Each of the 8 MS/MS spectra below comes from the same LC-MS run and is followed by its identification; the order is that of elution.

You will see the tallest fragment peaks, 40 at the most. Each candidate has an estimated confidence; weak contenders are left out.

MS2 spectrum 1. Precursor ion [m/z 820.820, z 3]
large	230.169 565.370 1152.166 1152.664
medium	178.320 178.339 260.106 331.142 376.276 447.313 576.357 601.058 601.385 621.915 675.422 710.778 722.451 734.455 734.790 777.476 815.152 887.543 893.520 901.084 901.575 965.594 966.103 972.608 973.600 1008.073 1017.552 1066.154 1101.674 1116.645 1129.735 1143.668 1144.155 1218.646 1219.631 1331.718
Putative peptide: MQASIEK(+229.16)GGSLPK(+229.16)VEAK(+229.16)
Confidence in the match: very strong
Order taken from the database: M1-Q2, S4-I5, G8-S10, P12-K13
Fragment annotation: 230.169 -> cleaved tag; 260.106 -> b(2); 331.142 -> b(3); 376.276 -> y(1); 447.313 -> y(2); 565.370 -> y(6)++; 576.357 -> y(3); 621.915 -> y(7)++; 675.422 -> y(4); 710.778 -> y(14)+++; 722.451 -> y(10)++; 734.455 -> y(15)+++; 734.790 -> y(15)+++ M+1; 815.152 -> parent-NH3+++; 893.520 -> b(13)++; 901.084 -> y(11)++; 965.594 -> y(12)++; 1017.552 -> b(7); 1129.735 -> y(6); 1218.646 -> b(10); 1331.718 -> b(11)

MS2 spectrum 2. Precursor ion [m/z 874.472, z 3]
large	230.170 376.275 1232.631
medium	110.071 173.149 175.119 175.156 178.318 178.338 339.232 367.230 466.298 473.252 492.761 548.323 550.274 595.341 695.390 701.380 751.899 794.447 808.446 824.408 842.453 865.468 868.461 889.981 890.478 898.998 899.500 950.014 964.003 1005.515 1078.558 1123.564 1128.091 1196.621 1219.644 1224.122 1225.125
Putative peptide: (+229.16)-HVENDGYK(+229.16)TIYFFGDK(+229.16) at M+1
Confidence in the match: very strong
Order taken from the database: N4-D5, G6-K8, G14-D15
Fragment annotation: 110.071 -> imm. H; 230.170 -> cleaved tag; 339.232 -> a(1); 367.230 -> b(1); 376.275 -> y(1); 466.298 -> b(2); 548.323 -> y(3); 595.341 -> b(3); 695.390 -> y(4); 701.380 -> b(8)++; 751.899 -> b(9)++; 808.446 -> b(10)++; 824.408 -> b(5); 842.453 -> y(5); 868.461 -> parent-NH3+++; 889.981 -> b(11)++; 890.478 -> y(11)-NH3++; 898.998 -> y(11)++; 899.500 -> y(11)++ M+1; 1005.515 -> y(6); 1219.644 -> y(8)

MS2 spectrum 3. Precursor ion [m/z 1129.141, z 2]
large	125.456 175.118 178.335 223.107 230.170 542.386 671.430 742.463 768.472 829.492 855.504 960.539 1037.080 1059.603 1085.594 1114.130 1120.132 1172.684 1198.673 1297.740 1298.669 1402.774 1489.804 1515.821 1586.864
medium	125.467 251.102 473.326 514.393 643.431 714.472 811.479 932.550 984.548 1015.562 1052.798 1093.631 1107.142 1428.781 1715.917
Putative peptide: ALK(+229.16)EASMVITESPAALQLR
Confidence in the match: very strong
Order taken from the database: A14-L18
Fragment annotation: 175.118 -> y(1); 230.170 -> cleaved tag; 514.393 -> a(3); 542.386 -> b(3); 643.431 -> a(4); 671.430 -> b(4); 714.472 -> a(5); 742.463 -> b(5); 768.472 -> y(7); 811.479 -> b(6)-H2O; 829.492 -> b(6); 855.504 -> y(8); 960.539 -> b(7); 984.548 -> y(9); 1037.080 -> y(17)++; 1059.603 -> b(8); 1085.594 -> y(10); 1093.631 -> y(18)++; 1120.132 -> parent-H2O++; 1172.684 -> b(9); 1198.673 -> y(11); 1297.740 -> y(12); 1402.774 -> b(11); 1428.781 -> y(13); 1489.804 -> b(12); 1515.821 -> y(14); 1586.864 -> b(13); 1715.917 -> y(16)

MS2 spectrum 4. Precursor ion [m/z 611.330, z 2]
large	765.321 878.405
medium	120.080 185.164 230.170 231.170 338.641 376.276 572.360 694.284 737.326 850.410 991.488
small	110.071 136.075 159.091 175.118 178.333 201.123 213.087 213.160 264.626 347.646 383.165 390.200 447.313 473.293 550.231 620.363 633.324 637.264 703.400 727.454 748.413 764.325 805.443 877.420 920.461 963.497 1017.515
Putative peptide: (+229.16)-C(+57.02)C(+57.02)SGAIIVL
Confidence in the match: very strong
Specificity: one end was not made by the enzyme | Order taken from the database: V8-L9
Fragment annotation: 213.160 -> y(2)-H2O; 230.170 -> cleaved tag; 231.170 -> y(2); 390.200 -> b(1); 550.231 -> b(2); 637.264 -> b(3); 694.284 -> b(4); 737.326 -> a(5); 765.321 -> b(5); 850.410 -> a(6); 878.405 -> b(6); 963.497 -> a(7); 991.488 -> b(7)

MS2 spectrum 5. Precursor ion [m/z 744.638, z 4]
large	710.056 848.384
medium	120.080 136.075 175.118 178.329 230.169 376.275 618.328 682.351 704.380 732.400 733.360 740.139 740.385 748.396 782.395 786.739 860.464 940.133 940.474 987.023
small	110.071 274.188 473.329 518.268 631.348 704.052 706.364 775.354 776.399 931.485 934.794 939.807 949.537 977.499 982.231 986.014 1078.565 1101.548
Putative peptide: (+229.16)-SVSDN(+0.98)DIRK(+229.16)YEMFAQTLQQSR
Confidence in the match: very strong
Order taken from the database: S1-D4, I7-M12, Q18-S20
Fragment annotation: 120.080 -> imm. F; 136.075 -> imm. Y; 175.118 -> y(1); 230.169 -> cleaved tag; 518.268 -> y(4); 618.328 -> b(4); 631.348 -> y(5); 682.351 -> b(13)+++; 710.056 -> y(15)+++; 732.400 -> y(6); 733.360 -> b(5); 740.139 -> parent-H2O++++; 740.385 -> parent-NH3++++; 748.396 -> y(16)+++; 782.395 -> b(16)+++; 786.739 -> y(17)+++; 848.384 -> b(6); 860.464 -> y(7); 931.485 -> y(8); 940.474 -> b(12)-H2O++; 1078.565 -> y(9)

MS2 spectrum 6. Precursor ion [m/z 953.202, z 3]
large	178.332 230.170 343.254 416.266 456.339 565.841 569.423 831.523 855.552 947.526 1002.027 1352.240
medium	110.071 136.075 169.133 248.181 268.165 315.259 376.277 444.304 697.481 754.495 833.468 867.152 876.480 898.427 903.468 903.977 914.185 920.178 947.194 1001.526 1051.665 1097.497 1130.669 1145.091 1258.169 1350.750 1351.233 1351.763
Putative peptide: (+229.16)-ILLQGTPVAQMTEDAIDGERLK(+229.16) at M+1
Confidence in the match: strong
Order taken from the database: P7-V8, A9-D14, A15-D17, G18-L21
Fragment annotation: 230.170 -> cleaved tag; 268.165 -> int PVA; 315.259 -> a(1); 343.254 -> b(1); 376.277 -> y(1); 416.266 -> y(5)++; 456.339 -> b(2); 565.841 -> y(8)++; 569.423 -> b(3); 697.481 -> b(4); 754.495 -> b(5); 831.523 -> y(5); 855.552 -> b(6); 903.468 -> y(14)++; 903.977 -> y(14)++ M+1; 947.194 -> parent-NH3+++; 947.526 -> parent-NH3+++ M+1; 1001.526 -> y(16)++; 1002.027 -> y(16)++ M+1; 1051.665 -> b(8); 1130.669 -> y(8)

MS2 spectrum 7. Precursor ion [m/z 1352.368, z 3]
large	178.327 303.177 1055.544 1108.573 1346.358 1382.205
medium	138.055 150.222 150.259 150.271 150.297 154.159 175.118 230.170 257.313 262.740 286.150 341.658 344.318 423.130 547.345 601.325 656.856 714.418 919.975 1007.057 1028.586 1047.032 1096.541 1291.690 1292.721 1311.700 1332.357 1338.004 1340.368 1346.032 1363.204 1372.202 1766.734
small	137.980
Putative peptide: (+229.16)-YAHLSARPADEIAVDRDVPWGVDSLITLAFQDQR at M+1
Confidence in the match: strong
Order taken from the database: Y1-H3, S5-R7, P8-D10, E11-D15, R16-D17, V18-D23, S24-D32
Fragment annotation: 175.118 -> y(1); 230.170 -> cleaved tag; 286.150 -> y(2)-NH3; 303.177 -> y(2); 601.325 -> b(3); 714.418 -> b(4); 919.975 -> b(15)++; 1028.586 -> b(7); 1047.032 -> b(17)-NH3++; 1055.544 -> b(17)++; 1108.573 -> y(19)++; 1291.690 -> y(11); 1311.700 -> b(10); 1346.032 -> parent-H2O+++; 1346.358 -> parent-NH3+++; 1363.204 -> y(24)-H2O++; 1372.202 -> y(24)++; 1382.205 -> b(23)++

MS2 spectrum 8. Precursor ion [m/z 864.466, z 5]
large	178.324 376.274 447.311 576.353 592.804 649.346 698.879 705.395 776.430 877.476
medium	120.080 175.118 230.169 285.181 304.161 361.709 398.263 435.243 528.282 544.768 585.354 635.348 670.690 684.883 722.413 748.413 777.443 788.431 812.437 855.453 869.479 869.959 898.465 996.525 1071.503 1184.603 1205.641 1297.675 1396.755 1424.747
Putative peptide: (+229.16)-QLNHFWEIVVQDGITLITK(+229.16)EEASGSSVTAEEAK(+229.16) at M+1
Confidence in the match: very strong
Order taken from the database: Q1-N3, I14-V27
Fragment annotation: 120.080 -> imm. F; 230.169 -> cleaved tag; 361.709 -> b(4)++; 376.274 -> y(1); 435.243 -> b(5)++; 447.311 -> y(2); 528.282 -> b(6)++; 576.353 -> y(3); 585.354 -> b(3); 592.804 -> b(7)++; 649.346 -> b(8)++; 698.879 -> b(9)++; 705.395 -> y(4); 722.413 -> b(4); 748.413 -> b(10)++; 776.430 -> y(5); 812.437 -> b(11)++; 869.479 -> b(5); 869.959 -> b(12)++; 877.476 -> y(6); 898.465 -> b(13)++; 996.525 -> b(15)-H2O++; 1184.603 -> b(7); 1297.675 -> b(8); 1396.755 -> b(9)

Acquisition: The origin of the sample is Homo sapiens. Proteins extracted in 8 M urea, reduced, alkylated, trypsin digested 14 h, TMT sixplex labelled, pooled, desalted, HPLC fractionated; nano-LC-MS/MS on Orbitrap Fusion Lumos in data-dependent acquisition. The peptides result from digestion with trypsin. Instrument = Orbitrap Fusion Lumos; fragmentation = HCD.